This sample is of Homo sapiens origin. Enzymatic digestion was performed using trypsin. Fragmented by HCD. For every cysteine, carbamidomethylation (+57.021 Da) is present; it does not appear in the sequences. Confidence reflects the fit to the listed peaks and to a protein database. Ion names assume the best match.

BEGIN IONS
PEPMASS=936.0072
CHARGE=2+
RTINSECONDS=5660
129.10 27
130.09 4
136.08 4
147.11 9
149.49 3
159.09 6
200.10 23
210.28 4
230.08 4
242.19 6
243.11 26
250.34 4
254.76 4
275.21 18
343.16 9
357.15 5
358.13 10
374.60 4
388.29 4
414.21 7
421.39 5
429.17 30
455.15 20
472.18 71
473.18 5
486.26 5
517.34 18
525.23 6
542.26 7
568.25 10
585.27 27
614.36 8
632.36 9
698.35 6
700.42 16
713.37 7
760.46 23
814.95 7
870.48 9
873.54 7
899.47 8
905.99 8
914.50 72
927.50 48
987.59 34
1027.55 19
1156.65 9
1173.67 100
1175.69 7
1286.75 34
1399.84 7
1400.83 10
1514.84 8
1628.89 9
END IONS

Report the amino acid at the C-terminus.
K, that is, lysine.

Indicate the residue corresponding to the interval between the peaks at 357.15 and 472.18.
The interval measures 115.03 and matches aspartate (D), residue mass 115.03.

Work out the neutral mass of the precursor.
Applying (m/z − 1.00728) × 2 yields 1870.000 Da.

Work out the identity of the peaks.
y1 147.11; y2 275.21; y3 388.29; y4 517.34; y5 632.36; y6 760.46; y7 873.54; y8 987.59; y9 1173.67; y10 1286.75; y11 1399.84; y11++ 700.42; y12 1514.84; y13 1628.89; y13++ 814.95; b2 243.11; b3 357.15; b4 472.18; b5 585.27; b6 698.35; y1-H2O 129.10; y1-NH3 130.09; y5-H2O 614.36; y9-NH3 1156.65; y14-NH3++ 870.48; b4-NH3 455.15; b5-NH3 568.25; parent-NH3++ 927.50; int ND 230.08; int IK 242.19; int NDL 343.16; int QND 358.13; int IKDE 486.26; imm W 159.09; y11 isotope 1400.83

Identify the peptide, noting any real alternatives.
[Carbamyl]-AQNDLIWNIKDELKK (almost certain, 99%)

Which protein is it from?
Poly [ADP-ribose] polymerase 1 (PARP1, P09874), residues 240 to 254.

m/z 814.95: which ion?
That peak, m/z 814.95, is y13++: the last 13 residues (NDLIWNIKDELKK), charge 2+.

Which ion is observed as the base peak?
The ion at m/z 1173.67 is y9, corresponding to the last 9 residues (WNIKDELKK), charge 1+.

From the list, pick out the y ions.
y1, y2, y3, y4, y5, y6, y7, y8, y9, y10, y11, y12 and y13.